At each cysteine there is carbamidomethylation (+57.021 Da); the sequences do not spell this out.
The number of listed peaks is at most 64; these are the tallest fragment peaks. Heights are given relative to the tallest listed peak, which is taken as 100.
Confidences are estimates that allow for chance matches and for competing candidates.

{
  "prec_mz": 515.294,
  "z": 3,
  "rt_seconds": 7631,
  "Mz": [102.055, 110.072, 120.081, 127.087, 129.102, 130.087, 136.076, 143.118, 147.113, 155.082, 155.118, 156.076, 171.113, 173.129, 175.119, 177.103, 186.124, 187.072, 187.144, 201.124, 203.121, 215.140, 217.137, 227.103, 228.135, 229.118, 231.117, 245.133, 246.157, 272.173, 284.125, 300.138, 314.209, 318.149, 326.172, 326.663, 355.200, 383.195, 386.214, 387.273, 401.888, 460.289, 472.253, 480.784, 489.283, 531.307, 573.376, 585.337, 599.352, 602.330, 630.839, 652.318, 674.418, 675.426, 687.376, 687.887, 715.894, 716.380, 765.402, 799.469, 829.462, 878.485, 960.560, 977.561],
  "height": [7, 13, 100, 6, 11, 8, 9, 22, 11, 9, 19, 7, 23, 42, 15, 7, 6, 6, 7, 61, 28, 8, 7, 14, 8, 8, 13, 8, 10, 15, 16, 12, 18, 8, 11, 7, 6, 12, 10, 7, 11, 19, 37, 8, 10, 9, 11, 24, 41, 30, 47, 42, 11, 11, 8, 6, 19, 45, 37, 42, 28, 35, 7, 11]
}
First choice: LGLGPEVLLHENPR
Confidence in the match: 99%
Close rivals: none found
Modified residues: none; Calculated monoisotopic mass: 1542.8518 Da; Bond coverage: 11 of 13; Order not fixed by the main ion series: P5-E6, H10-E11
Identified fragments: 630.839 [y11(2+)] | 652.318 [y5] | 765.402 [y6] | 878.485 [y7] | 602.330 [y10(2+)] | 171.113 [b2] | 143.118 [a2] | 715.894 [y13(2+)] | 284.125 [int. GPE] | 175.119 [y1] | 272.173 [y2] | 110.072 [imm. H] | 383.195 [int. GPEV] | 977.561 [y8] | 326.172 [int. PEV] | 386.214 [y3] | 489.283 [y8(2+)] | 318.149 [y5-NH3(2+)] | 228.135 [int. GLG] | 687.376 [y12(2+)] | 326.663 [y5(2+)] | 102.055 [imm. E]

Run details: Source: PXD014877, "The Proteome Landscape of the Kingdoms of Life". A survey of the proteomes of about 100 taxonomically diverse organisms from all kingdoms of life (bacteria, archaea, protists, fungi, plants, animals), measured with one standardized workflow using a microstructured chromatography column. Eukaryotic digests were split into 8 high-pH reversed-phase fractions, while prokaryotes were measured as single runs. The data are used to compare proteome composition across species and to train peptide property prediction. Sample details: organism: Gallus gallus; fraction: high-pH fraction 7. The peptides result from digestion with trypsin. The mass spectrometer used was Q Exactive, with HCD as the fragmentation method.